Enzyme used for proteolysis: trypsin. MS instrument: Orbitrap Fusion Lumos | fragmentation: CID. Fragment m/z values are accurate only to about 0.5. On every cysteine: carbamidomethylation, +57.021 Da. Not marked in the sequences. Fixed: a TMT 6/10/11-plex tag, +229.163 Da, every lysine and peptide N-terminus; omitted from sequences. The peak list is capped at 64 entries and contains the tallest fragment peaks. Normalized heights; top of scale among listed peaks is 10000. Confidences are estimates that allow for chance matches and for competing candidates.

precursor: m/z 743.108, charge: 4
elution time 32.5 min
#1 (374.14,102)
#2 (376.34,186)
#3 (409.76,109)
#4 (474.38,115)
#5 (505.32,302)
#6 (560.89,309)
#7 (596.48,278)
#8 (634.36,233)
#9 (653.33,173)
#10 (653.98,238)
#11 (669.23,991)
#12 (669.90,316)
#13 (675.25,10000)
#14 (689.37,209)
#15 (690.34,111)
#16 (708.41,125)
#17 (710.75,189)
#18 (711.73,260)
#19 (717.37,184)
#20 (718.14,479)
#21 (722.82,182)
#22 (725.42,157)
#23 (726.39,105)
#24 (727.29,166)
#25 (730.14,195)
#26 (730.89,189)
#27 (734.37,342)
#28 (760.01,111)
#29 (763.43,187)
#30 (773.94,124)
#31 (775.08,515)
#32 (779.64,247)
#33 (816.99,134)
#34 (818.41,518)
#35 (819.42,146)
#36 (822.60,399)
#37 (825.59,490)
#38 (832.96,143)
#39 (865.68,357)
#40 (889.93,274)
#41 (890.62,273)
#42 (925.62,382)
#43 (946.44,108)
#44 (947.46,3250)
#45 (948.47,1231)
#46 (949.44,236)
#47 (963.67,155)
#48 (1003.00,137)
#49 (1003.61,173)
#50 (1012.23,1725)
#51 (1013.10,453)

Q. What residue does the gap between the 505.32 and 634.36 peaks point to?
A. Subtraction gives 129.04, which matches the residue mass of glutamate (E) (129.04).

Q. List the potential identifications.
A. SEENEEPM[Oxidation]ETDQNAKEEEK [high]

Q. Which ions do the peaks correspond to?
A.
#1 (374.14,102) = ?
#2 (376.34,186) = ?
#3 (409.76,109) = ?
#4 (474.38,115) = ?
#5 (505.32,302) = y2+
#6 (560.89,309) = y5++
#7 (596.48,278) = ?
#8 (634.36,233) = y3+
#9 (653.33,173) = ?
#10 (653.98,238) = ?
#11 (669.23,991) = y13-H2O+++
#12 (669.90,316) = ?
#13 (675.25,10000) = y13+++
#14 (689.37,209) = b4+
#15 (690.34,111) = b4+ isotope
#16 (708.41,125) = ?
#17 (710.75,189) = ?
#18 (711.73,260) = ?
#19 (717.37,184) = ?
#20 (718.14,479) = ?
#21 (722.82,182) = ?
#22 (725.42,157) = ?
#23 (726.39,105) = ?
#24 (727.29,166) = ?
#25 (730.14,195) = ?
#26 (730.89,189) = ?
#27 (734.37,342) = ?
#28 (760.01,111) = ?
#29 (763.43,187) = ?
#30 (773.94,124) = ?
#31 (775.08,515) = y9++
#32 (779.64,247) = ?
#33 (816.99,134) = ?
#34 (818.41,518) = b5+
#35 (819.42,146) = b5+ isotope
#36 (822.60,399) = ?
#37 (825.59,490) = y10++
#38 (832.96,143) = ?
#39 (865.68,357) = ?
#40 (889.93,274) = ?
#41 (890.62,273) = ?
#42 (925.62,382) = b14++
#43 (946.44,108) = ?
#44 (947.46,3250) = b6+
#45 (948.47,1231) = b6+ isotope
#46 (949.44,236) = ?
#47 (963.67,155) = ?
#48 (1003.00,137) = ?
#49 (1003.61,173) = ?
#50 (1012.23,1725) = y13++
#51 (1013.10,453) = ?

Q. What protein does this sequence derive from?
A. Heat shock 70 kDa protein 4 (HSPA4, P34932), residues 503 to 521.

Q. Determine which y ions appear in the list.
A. y2, y3, y5, y9, y10 and y13.

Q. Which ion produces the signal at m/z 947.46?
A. m/z 947.46 is b6+: the first 6 residues (SEENEE), charge 1+.